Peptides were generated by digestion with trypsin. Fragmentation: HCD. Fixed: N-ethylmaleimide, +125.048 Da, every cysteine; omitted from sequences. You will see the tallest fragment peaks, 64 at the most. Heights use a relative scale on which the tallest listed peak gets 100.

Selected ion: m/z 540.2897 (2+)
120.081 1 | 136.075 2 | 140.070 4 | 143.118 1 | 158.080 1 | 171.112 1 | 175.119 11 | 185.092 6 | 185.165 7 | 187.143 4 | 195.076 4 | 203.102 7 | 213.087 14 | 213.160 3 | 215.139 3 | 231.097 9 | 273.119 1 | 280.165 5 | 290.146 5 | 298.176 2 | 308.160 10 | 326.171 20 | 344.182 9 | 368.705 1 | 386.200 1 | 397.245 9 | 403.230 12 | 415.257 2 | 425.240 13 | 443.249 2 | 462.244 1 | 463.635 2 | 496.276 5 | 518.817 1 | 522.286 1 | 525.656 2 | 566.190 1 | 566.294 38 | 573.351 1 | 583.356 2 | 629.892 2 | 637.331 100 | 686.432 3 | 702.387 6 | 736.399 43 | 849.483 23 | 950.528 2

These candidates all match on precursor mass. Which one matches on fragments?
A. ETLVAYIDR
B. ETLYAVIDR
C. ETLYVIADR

A, which is ETLVAYIDR. How many b and y ions does each candidate match? 12 for A, 10 for B and 9 for C.

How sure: 0.99
Fragment assignments: 136.075 imm. Y; 143.118 int VA-CO; 171.112 int VA; 175.119 y1; 185.165 int LV-CO; 187.143 int TL-CO; 203.102 a2; 213.087 b2-H2O; 213.160 int LV; 215.139 int TL; 231.097 b2; 273.119 y2-NH3; 290.146 y2; 326.171 b3-H2O; 344.182 b3; 368.705 y6^2+; 386.200 y3-NH3; 403.230 y3; 415.257 a4; 443.249 b4; 496.276 b5-H2O; 566.294 y4; 637.331 y5; 736.399 y6; 849.483 y7; 950.528 y8